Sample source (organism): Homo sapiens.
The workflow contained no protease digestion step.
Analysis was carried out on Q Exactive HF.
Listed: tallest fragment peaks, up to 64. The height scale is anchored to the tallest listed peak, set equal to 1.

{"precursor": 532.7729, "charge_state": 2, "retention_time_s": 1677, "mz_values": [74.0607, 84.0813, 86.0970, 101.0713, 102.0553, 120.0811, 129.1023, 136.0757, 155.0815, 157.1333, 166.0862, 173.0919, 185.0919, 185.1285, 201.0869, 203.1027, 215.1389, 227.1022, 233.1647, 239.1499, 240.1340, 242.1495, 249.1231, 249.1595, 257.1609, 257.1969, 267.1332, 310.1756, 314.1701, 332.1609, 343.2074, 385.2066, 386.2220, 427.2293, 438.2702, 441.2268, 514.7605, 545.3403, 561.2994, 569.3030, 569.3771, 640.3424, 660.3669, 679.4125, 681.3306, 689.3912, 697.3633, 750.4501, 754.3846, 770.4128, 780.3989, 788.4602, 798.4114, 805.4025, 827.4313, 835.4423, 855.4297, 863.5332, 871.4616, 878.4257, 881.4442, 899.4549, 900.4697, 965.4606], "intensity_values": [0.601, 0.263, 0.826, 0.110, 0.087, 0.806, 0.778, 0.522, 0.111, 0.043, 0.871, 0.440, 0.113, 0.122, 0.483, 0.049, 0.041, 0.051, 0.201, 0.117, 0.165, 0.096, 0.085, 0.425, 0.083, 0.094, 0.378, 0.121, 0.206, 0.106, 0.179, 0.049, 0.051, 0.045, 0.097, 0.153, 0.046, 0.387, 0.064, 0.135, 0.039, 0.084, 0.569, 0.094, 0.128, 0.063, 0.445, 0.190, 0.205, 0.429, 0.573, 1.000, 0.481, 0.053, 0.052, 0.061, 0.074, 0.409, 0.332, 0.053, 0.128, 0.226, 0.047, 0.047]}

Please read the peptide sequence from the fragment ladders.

The neutral mass is 1063.531 Da for the 2+ precursor at m/z 532.7729.

For the y series, read from the C-terminus and start from water plus a proton (19.018):
y1 166.0862: +147.0684 = F
y2 267.1332: +101.0470 = T
y? 878.4257: +611.2925 = a gap that this step does not resolve
y? 965.4606: +87.0349 = S
From the last y ion up to MH+: 99.08 = V

From the N-terminus, the b series, with one proton (1.007) as its origin:
b? 343.2074: +342.2001 = a gap consistent with R + W
b? 569.3030: +226.0956 = a gap consistent with E + P
b? 640.3424: +71.0394 = A
b? 697.3633: +57.0209 = G
b? 798.4114: +101.0481 = T
b? 899.4549: +101.0435 = T
Whole peptide (MH+, less water) minus the last b ion: 147.07 = F

b 343.2074 plus y 878.4257 differs from the neutral mass plus two protons by 156.09 = R

Sequence with mass gaps: VSR{226.0956}AGTTF.

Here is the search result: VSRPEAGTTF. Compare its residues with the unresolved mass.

226.0956: PE, 226.095 by calculation
The whole peptide comes to 1063.530 Da, against 1063.531 measured.

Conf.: confident, 99%
Fragment matches:
y1 166.09
y2 267.13
y8 878.43
y9 965.46
b3 343.21
b5 569.30
b6 640.34
b7 697.36
b8 798.41
b9 899.45
y2-H2O 249.12
b8-H2O 780.40
b9-H2O 881.44
b9-H2O++ 441.23
a8 770.41
a9 871.46
imm T 74.06
imm E 102.06
imm F 120.08